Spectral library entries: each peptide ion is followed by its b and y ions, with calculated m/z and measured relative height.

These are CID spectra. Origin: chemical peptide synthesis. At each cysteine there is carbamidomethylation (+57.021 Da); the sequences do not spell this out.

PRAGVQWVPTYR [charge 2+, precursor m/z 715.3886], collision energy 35
[254.161,143] b2
[325.198,33] b3
[338.182,33] y2
[382.220,22] b4
[398.217,11] b7 2+
[411.219,22] y6 2+
[439.230,55] y3
[447.751,33] b8 2+
[475.248,44] y7 2+
[481.288,66] b5
[496.277,22] b9 2+
[524.782,22] y8 2+
[536.283,670] y4
[546.801,33] b10 2+
[553.293,22] y9 2+
[609.347,143] b6
[628.333,44] b11 2+
[635.351,209] y5
[666.862,132] y11 2+
[795.426,230] b7
[821.430,274] y6
[894.494,999] b8
[949.489,307] y7
[1048.557,88] y8
[1092.595,66] b10
[1105.579,165] y9
[1176.616,680] y10
[1255.658,351] b11

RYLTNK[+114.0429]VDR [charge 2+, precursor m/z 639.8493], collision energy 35
[320.172,10] b2
[389.214,20] y3
[433.256,30] b3
[495.280,10] b7 2+
[534.303,30] b4
[552.793,30] b8 2+
[561.799,20] y8 2+
[631.352,999] y4
[648.346,20] b5
[745.395,20] y5
[846.443,40] y6
[890.484,30] b6
[959.527,50] y7
[989.553,40] b7
[1104.580,370] b8
[1122.590,110] y8

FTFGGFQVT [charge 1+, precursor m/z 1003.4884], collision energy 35
[347.193,11] y3
[494.261,33] y4
[510.235,33] b5
[608.304,54] y6
[657.303,109] b6
[755.372,163] y7
[785.362,293] b7
[856.420,130] y8
[884.430,999] b8

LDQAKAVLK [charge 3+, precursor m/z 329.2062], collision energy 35
[147.113,30] y1
[215.655,10] y4 2+
[229.118,60] b2
[260.197,20] y2
[279.702,10] y5 2+
[314.177,30] b6 2+
[315.221,40] y6 2+
[357.177,20] b3
[359.265,20] y3
[363.711,70] b7 2+
[379.250,160] y7 2+
[428.214,80] b4
[430.302,60] y4
[436.764,999] y8 2+
[629.434,10] y6

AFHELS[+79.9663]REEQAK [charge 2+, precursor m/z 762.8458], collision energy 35
[218.150,20] y2
[346.208,190] y3
[356.172,280] b3
[383.152,20] b6 2+
[461.203,20] b7 2+
[464.200,60] y7 2+
[475.251,290] y4
[485.214,490] b4
[520.742,130] y8 2+
[525.724,50] b8 2+
[585.264,10] y9 2+
[590.245,100] b9 2+
[598.298,500] b5
[654.274,999] b10 2+
[689.793,589] b11 2+
[727.327,290] y11 2+
[921.398,30] b7
[927.393,50] y7
[1040.477,100] y8
[1050.440,210] b8
[1169.520,70] y9
[1179.483,240] b9
[1306.579,20] y10
[1307.542,180] b10
[1378.579,110] b11

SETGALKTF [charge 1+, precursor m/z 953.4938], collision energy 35
[395.229,150] y3
[446.188,110] b5
[508.313,80] y4
[559.272,290] b6
[579.350,20] y5
[636.372,60] y6
[687.367,190] b7
[737.419,290] y7
[788.415,999] b8

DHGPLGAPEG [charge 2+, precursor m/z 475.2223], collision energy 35
[205.082,20] y2
[302.135,749] y3
[373.172,170] y4
[417.709,50] y9 2+
[430.193,80] y5
[437.706,410] b9 2+
[520.251,100] b5
[543.277,20] y6
[577.273,50] b6
[648.310,999] b7
[745.363,40] b8

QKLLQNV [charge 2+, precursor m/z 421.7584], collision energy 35
[232.129,999] y2
[360.188,714] y3
[363.219,856] b6 2+
[473.272,285] y4
[483.329,285] b4
[586.356,571] y5
[611.388,428] b5
[725.430,143] b6

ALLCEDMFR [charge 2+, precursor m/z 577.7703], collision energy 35
[175.119,10] y1
[185.128,60] b2
[298.213,70] b3
[322.187,60] y2
[429.168,50] y6 2+
[453.228,50] y3
[458.243,40] b4
[485.710,999] y7 2+
[542.252,70] y8 2+
[568.255,160] y4
[587.286,10] b5
[697.297,240] y5
[702.313,30] b6
[833.353,40] b7
[857.328,529] y6
[970.412,300] y7
[980.422,30] b8

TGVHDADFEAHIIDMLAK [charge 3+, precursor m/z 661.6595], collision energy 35
[218.150,43] y2
[255.619,22] b5 2+
[258.145,22] b3
[331.234,33] y3
[345.696,11] y6 2+
[348.651,22] b7 2+
[395.204,98] b4
[402.238,33] y7 2+
[422.185,11] b8 2+
[462.274,423] y4
[470.768,250] y8 2+
[486.707,65] b9 2+
[506.286,271] y9 2+
[510.231,109] b5
[522.225,65] b10 2+
[577.301,467] y5
[581.268,98] b6
[590.755,543] b11 2+
[644.342,999] y11 2+
[647.297,554] b12 2+
[690.385,543] y6
[696.295,326] b7
[701.855,87] y12 2+
[703.839,109] b13 2+
[737.374,261] y13 2+
[761.352,673] b14 2+
[794.887,630] y14 2+
[803.470,510] y7
[826.872,391] b15 2+
[843.363,98] b8
[863.417,565] y15 2+
[883.414,228] b16 2+
[912.951,54] y16 2+
[918.933,152] b17 2+
[940.528,163] y8
[941.462,196] y17 2+
[972.406,239] b9
[1011.566,54] y9
[1043.443,282] b10
[1140.608,11] y10
[1180.502,11] b11

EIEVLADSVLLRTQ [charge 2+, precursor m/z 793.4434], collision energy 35
[248.124,43] y2
[404.225,174] y3
[517.309,109] y4
[630.393,65] y5
[655.366,22] b6
[669.885,43] b12 2+
[720.409,999] b13 2+
[729.462,43] y6
[770.393,65] b7
[816.494,22] y7
[931.521,43] y8
[956.494,43] b9
[1002.558,43] y9
[1069.578,87] b10
[1115.642,22] y10
[1182.662,130] b11
[1338.763,239] b12
[1439.810,65] b13

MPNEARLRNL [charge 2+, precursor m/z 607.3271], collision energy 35
[229.101,37] b2
[246.145,37] y2
[343.143,55] b3
[350.166,19] b6 2+
[371.738,333] y6 2+
[402.246,92] y3
[436.259,111] y7 2+
[472.186,185] b4
[484.758,999] b8 2+
[493.281,166] y8 2+
[515.330,278] y4
[541.780,906] b9 2+
[671.431,19] y5
[699.324,92] b6
[742.468,259] y6
[812.408,55] b7
[968.509,166] b8
[985.554,19] y8
[1082.607,37] y9

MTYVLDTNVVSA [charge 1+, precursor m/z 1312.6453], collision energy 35
[495.227,10] b4
[590.314,20] y6
[608.311,20] b5
[705.341,30] y7
[723.338,40] b6
[818.425,30] y8
[824.386,60] b7
[917.494,20] y9
[938.429,110] b8
[1037.497,999] b9
[1080.557,20] y10
[1136.566,959] b10
[1223.598,360] b11

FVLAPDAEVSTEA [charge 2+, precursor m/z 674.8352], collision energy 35
[219.098,115] y2
[247.144,115] b2
[360.228,231] b3
[407.177,192] y4
[431.265,346] b4
[506.246,307] y5
[528.318,653] b5
[635.288,500] y6
[643.345,999] b6
[706.325,77] y7
[714.382,307] b7
[821.352,38] y8
[843.425,307] b8
[918.405,461] y9
[942.493,384] b9
[989.442,269] y10
[1029.525,77] b10
[1130.573,269] b11